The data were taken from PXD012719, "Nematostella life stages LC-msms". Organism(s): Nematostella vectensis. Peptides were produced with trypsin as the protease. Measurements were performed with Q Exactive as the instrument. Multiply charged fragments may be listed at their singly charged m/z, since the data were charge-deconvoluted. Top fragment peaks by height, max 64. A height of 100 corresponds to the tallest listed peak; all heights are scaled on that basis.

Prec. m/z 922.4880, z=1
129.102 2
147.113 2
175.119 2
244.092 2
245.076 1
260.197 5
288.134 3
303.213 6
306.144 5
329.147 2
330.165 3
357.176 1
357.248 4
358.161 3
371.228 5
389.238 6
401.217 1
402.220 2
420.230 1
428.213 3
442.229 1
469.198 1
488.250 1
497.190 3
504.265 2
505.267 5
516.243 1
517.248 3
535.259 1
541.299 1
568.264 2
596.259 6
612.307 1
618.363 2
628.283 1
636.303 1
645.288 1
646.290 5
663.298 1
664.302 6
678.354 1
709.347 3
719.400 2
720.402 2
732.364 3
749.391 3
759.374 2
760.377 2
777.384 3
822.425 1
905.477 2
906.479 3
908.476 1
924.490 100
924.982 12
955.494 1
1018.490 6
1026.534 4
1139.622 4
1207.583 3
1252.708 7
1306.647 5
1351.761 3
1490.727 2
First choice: GFTLDELK
P(correct): 90%
Molecular formula: C42H67N9O14
Theoretical neutral mass: 921.4807 Da
Precursor error: -0.0 ppm
Share of listed intensity explained: 12%
Backbone bonds with an ion: 5 of 7
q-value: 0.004
Residues whose order the peaks leave open: G1-T3
Fragment ions:
  129.102 y1-H2O
  147.113 y1
  260.197 y2
  306.144 b3
  371.228 y3-H2O
  389.238 y3
  401.217 b4-H2O
  504.265 y4
  516.243 b5-H2O
  645.288 b6-H2O
  663.298 b6